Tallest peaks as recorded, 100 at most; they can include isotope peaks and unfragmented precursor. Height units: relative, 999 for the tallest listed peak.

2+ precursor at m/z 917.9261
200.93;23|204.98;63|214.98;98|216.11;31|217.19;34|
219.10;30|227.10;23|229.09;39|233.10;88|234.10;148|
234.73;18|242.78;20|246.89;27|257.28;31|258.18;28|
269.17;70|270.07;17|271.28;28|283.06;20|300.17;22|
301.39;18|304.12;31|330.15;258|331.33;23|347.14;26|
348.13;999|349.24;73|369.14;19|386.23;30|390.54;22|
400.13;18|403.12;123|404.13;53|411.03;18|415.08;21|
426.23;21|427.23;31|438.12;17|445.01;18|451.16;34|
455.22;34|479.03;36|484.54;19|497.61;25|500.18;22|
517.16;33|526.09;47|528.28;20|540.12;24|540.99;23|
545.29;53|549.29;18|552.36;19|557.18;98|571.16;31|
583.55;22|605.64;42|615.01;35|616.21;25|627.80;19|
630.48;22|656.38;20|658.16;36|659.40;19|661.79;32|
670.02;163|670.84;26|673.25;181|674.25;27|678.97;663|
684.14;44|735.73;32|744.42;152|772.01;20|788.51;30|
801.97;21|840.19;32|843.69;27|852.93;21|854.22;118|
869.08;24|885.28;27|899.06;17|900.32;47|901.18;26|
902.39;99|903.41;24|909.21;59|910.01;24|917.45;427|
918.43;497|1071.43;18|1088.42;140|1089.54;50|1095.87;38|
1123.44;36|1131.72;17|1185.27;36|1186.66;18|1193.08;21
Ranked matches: {"MTDMPGNGENDRLGLSK": 0.99}
Modified residues: none; Formula: C73H123N23O28S2; Error: +1.5 ppm; Share of listed intensity explained: 51%; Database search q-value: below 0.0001; Protein match: Uncharacterized protein YddJ (yddJ, P96647); Species: Bacillus subtilis; Neutral mass: 1833.838 Da; Order not fixed by the main ion series: M1-T2, P5-N7, G8-E9, L13-G14, S16-K17
Ions assigned: y2 = 234.10 | y3 = 347.14 | y5 = 517.16 | y6 = 673.25 | y7 = 788.51 | y8 = 902.39 | y10 = 1088.42 | y13^2+ = 678.97 | y14^2+ = 744.42 | b2 = 233.10 | b3 = 348.13 | b4 = 479.03 | y4-H2O = 386.23 | y5-NH3 = 500.18 | y6-NH3 = 656.38 | y13-H2O^2+ = 670.02 | b2-H2O = 214.98 | a2 = 204.98 | a4 = 451.16 | b3-H2O or y3-NH3 = 330.15 | y6 isotope = 674.25 | y8 isotope = 903.41 | y10 isotope = 1089.54

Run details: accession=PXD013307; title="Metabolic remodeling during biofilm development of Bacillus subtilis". The sample was taken from Bacillus subtilis subsp. subtilis NCIB 3610 = ATCC 6051 = DSM 10. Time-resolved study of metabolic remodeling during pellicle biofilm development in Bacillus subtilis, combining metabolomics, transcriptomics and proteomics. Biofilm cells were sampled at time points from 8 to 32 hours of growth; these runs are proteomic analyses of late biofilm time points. The proteins were cleaved with trypsin. Dissociation method: HCD. Fragment tolerance: 0.5 m/z.